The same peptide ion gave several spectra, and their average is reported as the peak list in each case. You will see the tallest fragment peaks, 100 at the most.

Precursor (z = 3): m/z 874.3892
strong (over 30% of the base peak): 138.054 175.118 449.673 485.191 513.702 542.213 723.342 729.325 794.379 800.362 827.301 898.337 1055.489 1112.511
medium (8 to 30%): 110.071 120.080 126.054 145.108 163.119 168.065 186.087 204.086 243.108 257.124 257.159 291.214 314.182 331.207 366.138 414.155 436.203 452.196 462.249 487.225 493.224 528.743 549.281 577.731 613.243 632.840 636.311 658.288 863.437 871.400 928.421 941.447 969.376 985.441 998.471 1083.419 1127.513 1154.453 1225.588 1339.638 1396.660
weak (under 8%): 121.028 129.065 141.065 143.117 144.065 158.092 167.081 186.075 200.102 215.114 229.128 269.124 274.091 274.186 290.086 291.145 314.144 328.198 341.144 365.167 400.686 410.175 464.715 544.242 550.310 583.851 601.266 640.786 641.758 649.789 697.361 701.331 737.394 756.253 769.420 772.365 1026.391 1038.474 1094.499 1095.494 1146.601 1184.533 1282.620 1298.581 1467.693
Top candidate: [iTRAQ4plex]-SEGS[Phospho]GGGAAAGGAAGGGLGGGFASSSMGVR
Certainty: 60%
Competing matches: [iTRAQ4plex]-S[Phospho]EGSGGGAAAGGAAGGGLGGGFASSSMGVR, probability 35%
Protein: BMP-2-inducible protein kinase (Bmp2k, Q91Z96)
Organism: Mus musculus
Annotation for the leading candidate:
mz,ion
175.118,y1
274.186,y2
331.207,y3
462.249,y4
549.281,y5
636.311,y6
723.342,y7
794.379,y8
941.447,y9
998.471,y10
1055.489,y11
1112.511,y12
1225.588,y13
1282.620,y14
1339.638,y15
1396.660,y16
1467.693,y17
827.301,b8
898.337,b9
969.376,b10
1026.391,b11
1083.419,b12
1154.453,b13
158.092,y1-17
257.159,y2-17
314.182,y3-17
1094.499,y12-18
1095.494,y12-17
487.225,b4-98
544.242,b5-98
601.266,b6-98
658.288,b7-98
729.325,b8-98
800.362,b9-98
871.400,b10-98
928.421,b11-98
985.441,b12-98
1127.513,b14-98
1184.533,b15-98
1298.581,b17-98
129.065,int. GA
186.087,int. GGA
200.102,int. GAA
243.108,int. GGGA
257.124,int. GGAA
120.080,imm F
145.108,intact tag

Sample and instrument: The sample was obtained from Mus musculus. Fragmentation: HCD.